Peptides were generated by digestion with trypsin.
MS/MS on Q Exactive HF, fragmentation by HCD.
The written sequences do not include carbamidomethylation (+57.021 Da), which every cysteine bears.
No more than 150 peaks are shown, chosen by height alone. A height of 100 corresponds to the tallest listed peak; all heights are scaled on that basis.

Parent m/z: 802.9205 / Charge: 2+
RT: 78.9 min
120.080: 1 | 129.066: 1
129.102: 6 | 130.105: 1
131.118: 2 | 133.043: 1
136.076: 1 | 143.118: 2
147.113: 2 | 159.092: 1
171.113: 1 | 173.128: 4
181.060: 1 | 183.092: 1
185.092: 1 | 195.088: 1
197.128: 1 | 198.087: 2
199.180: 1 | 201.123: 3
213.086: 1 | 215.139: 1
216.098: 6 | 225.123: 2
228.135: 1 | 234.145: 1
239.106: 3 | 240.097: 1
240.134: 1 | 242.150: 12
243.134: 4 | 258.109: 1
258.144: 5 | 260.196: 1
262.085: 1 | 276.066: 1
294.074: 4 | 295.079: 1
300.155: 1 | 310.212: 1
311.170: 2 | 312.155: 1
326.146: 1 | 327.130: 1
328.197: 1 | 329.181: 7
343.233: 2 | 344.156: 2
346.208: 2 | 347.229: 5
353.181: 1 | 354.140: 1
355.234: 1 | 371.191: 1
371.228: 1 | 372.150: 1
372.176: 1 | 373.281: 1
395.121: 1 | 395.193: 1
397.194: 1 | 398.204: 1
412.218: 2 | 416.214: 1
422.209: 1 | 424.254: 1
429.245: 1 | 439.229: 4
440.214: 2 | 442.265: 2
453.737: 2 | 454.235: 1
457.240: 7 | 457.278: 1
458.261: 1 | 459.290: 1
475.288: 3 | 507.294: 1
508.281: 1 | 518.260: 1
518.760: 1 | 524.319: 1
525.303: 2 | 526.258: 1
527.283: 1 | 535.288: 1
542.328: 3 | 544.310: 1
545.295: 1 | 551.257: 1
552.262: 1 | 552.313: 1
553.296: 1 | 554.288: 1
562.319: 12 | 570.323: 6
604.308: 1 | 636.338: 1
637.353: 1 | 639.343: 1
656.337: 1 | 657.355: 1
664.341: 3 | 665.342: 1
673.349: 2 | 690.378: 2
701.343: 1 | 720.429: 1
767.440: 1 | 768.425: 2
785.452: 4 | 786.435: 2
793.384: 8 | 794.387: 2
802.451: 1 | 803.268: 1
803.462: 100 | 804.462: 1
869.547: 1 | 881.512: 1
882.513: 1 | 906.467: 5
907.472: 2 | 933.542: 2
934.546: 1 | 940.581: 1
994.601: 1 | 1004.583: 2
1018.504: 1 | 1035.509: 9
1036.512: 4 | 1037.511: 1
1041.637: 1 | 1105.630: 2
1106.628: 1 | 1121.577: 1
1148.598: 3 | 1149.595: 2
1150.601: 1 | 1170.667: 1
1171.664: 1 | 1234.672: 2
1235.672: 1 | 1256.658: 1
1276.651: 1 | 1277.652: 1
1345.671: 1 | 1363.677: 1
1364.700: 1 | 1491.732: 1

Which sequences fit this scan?
LQSLQKENQELM[Oxidation]K
Match probability: 98%

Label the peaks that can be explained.
ion	m/z
b2	242.150
y8	1035.509
internal-QSLQ	457.240
b3	329.181
b5	570.323
y1-H2O	129.102
y8 M+1	1036.512
y5	664.341
a5	542.328
y1	147.113
b3-H2O	311.170
y3-CH4SO	343.233
y11-H2O²⁺	673.349
b2-NH3	225.123
b4	442.265
b5-NH3	553.296
b5-H2O	552.313
b3-NH3	312.155
internal-SLQK	457.278
y8²⁺	518.260
b9²⁺	535.288
internal-QEL	371.191
y8²⁺ M+1	518.760
b4-H2O	424.254
b11²⁺	656.337
y5 M+1	665.342
y11-H2O	1345.671
internal-ENQ-H2O	354.140
y12	1491.732
y8 M+2	1037.511
internal-ENQ	372.150
internal-QEL-H2O	353.181
y10	1276.651
y1-H2O M+1	130.105
y11	1363.677

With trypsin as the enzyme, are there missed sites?
Yes: after K6 (1 in all).